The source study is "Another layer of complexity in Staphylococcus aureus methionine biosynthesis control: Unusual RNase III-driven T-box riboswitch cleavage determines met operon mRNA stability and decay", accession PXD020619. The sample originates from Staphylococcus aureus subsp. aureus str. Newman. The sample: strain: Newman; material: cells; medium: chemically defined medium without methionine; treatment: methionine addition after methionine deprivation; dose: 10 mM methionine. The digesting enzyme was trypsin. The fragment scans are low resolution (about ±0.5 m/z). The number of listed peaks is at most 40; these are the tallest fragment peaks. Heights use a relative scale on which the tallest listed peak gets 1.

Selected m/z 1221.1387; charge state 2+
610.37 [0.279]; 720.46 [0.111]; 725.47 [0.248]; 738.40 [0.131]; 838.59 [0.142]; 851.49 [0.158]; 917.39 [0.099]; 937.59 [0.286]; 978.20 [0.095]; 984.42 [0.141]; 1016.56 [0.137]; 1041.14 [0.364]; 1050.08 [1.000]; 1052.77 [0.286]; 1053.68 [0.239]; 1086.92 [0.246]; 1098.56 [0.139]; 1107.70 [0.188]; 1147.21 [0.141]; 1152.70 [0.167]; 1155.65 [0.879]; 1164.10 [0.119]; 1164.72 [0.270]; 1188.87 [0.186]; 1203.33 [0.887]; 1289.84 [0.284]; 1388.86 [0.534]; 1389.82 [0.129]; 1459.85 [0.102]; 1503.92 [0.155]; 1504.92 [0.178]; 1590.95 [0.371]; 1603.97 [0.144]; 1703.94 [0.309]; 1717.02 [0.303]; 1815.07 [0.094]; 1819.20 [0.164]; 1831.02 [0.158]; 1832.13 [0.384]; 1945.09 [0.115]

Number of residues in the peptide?
It has 22 residues.

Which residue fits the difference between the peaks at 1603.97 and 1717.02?
A residue mass of 113.08, that of leucine or isoleucine (L/I), matches the observed gap of 113.05.

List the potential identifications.
  NIDGSK[Label:13C(6)15N(2)]DISDVTK[Label:13C(6)15N(2)]DVIDILDHL | firm, 99%

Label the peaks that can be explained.
610.37 y5, 720.46 b7-18, 725.47 y6, 738.40 b7, 838.59 y7, 851.49 b8, 937.59 y8, 978.20 y17(2+), 1041.14 y19-18(2+), 1050.08 y19(2+), 1052.77 y9, 1107.70 y20(2+), 1152.70 b11, 1164.10 y21(2+), 1188.87 y10, 1289.84 y11, 1388.86 y12, 1503.92 y13, 1504.92 b14, 1590.95 y14, 1603.97 b15, 1703.94 y15, 1717.02 b16, 1815.07 b17-17, 1819.20 y16, 1832.13 b17, 1945.09 b18